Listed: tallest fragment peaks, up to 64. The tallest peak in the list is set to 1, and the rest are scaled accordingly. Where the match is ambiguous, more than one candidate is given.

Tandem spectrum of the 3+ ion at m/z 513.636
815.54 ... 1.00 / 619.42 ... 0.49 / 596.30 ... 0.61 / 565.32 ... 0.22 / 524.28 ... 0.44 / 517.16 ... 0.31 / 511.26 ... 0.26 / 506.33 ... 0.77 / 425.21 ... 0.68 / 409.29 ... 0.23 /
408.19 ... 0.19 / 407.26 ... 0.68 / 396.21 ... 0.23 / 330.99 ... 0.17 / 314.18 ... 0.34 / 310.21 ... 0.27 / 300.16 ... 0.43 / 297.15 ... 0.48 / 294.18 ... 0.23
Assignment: AEVPQAQPVLVFKL 90%
Mods: none
Elemental formula: C73H119N17O19
Monoisotopic mass: 1537.8868 Da
Share of listed intensity explained: 67%
Protein match: aspartate transaminase (Cadr_000009415, A0A5N4DI83)
Protein's organism: Camelus dromedarius
Neutral mass: 1537.886 Da
Residues whose order the peaks leave open: A1-V3, P4-A6, P8-V9, F12-L14
Peak labels: int PQA 297.15 | b3 300.16 | y5++ 310.21 | y3 407.26 | int PQAQ 425.21 | y4 506.33 | b6 596.30 | y5 619.42 | y7 815.54

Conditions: In terms of species, the sample is from Camelus dromedarius. Recorded for this sample: run type: fraction series; material: supraoptic nucleus; setting: winter; extract: aqueous 2,5-dihydroxybenzoic acid extract, C18 HPLC fraction. No protease step here; the peptides were measured undigested. What were the spectra measured on? impact HD.